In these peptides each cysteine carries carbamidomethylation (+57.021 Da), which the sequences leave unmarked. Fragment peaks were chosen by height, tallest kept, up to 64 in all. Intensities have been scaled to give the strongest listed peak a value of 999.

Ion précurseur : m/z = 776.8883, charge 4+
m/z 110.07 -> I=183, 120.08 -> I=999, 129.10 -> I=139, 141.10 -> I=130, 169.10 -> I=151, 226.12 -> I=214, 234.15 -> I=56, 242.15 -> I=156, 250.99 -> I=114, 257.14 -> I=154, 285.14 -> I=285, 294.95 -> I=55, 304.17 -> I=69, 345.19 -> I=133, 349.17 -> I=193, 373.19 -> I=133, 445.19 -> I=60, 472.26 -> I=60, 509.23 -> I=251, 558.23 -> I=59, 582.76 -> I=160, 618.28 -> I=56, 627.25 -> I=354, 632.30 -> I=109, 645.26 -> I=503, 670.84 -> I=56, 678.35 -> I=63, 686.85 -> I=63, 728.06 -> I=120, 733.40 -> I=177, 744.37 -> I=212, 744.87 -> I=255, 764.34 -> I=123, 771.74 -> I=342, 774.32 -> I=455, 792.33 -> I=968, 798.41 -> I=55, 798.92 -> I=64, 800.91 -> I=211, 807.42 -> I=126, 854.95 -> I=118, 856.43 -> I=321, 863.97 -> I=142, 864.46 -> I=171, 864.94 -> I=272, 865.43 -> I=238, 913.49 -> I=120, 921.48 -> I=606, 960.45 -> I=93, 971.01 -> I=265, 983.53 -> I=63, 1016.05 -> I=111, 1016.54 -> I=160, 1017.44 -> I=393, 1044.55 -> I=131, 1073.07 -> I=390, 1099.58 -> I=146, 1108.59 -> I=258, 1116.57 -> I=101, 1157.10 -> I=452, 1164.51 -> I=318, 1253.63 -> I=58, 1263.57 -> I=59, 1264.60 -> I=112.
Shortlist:
- HFTDGSFPAGFVLQLFSHTQLRGPDSKD: high, 99%
Precursor error: +2.9 ppm | Share of listed intensity explained: 81% | Cleavages seen: 17 of 27 | Precursor neutral mass: 3103.524 Da | Order not shown by the fragments: H1-F2, T3-G5, T19-R22, G23-D25, S26-D28
Assigned peaks:
immonium F 120.08
b7 792.33
y16²⁺ 921.48
b6 645.26
b7-H2O 774.32
y21²⁺ 1157.10
b10 1017.44
y19²⁺ 1073.07
b6-H2O 627.25
y21³⁺ 771.74
y15-NH3²⁺ 856.43
b11 1164.51
b2 285.14
y15²⁺ 864.94
y17²⁺ 971.01
y20²⁺ 1108.59
y13²⁺ iso1 744.87
b10²⁺ 509.23
int. PAG 226.12
y13²⁺ 744.37
y14²⁺ 800.91
y3 349.17
immonium H 110.07
b11²⁺ 582.76
int. LQ 242.15
a2 257.14
int. PA 169.10
y20-H2O²⁺ 1099.58
int. FPAG 373.19
y18²⁺ 1044.55
int. PA-CO 141.10
a7 764.34
b12²⁺ 632.30
y10 1116.57
int. GFV 304.17
int. PAGFV 472.26
b8²⁺ 445.19
b12 1263.57
b5 558.23
y11 1253.63
y6 618.28
y12²⁺ 670.84

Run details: Origin (species): Homo sapiens. The method of fragmentation was HCD.